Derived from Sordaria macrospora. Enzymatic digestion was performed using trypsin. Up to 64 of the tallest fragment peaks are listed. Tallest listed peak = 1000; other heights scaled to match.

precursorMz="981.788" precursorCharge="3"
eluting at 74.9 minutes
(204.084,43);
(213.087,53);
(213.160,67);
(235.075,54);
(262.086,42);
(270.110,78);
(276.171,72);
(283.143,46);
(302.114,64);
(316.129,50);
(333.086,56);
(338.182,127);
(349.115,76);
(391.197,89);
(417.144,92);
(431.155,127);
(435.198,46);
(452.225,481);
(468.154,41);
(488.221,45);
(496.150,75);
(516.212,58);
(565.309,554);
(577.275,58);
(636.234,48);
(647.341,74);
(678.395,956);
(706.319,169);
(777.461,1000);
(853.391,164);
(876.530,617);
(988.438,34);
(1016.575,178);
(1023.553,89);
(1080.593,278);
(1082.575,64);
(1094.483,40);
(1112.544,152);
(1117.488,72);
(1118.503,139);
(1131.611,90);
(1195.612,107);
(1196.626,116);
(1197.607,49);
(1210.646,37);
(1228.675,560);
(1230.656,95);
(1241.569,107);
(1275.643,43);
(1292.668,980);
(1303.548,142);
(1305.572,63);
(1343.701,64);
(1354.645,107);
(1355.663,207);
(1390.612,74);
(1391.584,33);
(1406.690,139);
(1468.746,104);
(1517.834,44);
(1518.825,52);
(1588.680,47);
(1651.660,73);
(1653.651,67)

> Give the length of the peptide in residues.
Residue count: 24.

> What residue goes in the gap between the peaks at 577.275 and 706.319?
Measured gap 129.044 versus residue mass 129.043: a match to glutamate (E).

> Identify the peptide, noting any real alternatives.
FKDWEFYTGESM[Oxidation]NPDGM[Oxidation]VVLLNYR, 0.90

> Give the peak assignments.
int PD 213.087, int VL 213.160, int SM[Oxidation] 235.075, int M[Oxidation]N 262.086, int PDG 270.110, b2 276.171, int DW 302.114, int WE 316.129, y2 338.182, int SM[Oxidation]N 349.115, b3 391.197, int PDGM[Oxidation] 417.144, int DWE 431.155, y3-17 435.198, y3 452.225, int PDGM[Oxidation]V 516.212, y4 565.309, b4 577.275, y5 678.395, b5 706.319, y6 777.461, b6 853.391, y7 876.530, y8 1023.553, y9 1080.593, b8 1117.488, y10-64 1131.611, y10 1195.612, y11-64 1228.675, y11-17 1275.643, y11 1292.668, b10 1303.548, b11 1390.612, y12 1406.690, b13 1651.660

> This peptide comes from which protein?
Translationally-controlled tumor protein homolog (SMACR_08885, A0A8S9A393), residues 128 to 151.

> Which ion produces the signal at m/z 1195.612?
m/z 1195.612 = y10; the last 10 residues (DGMVVLLNYR), charge 1+.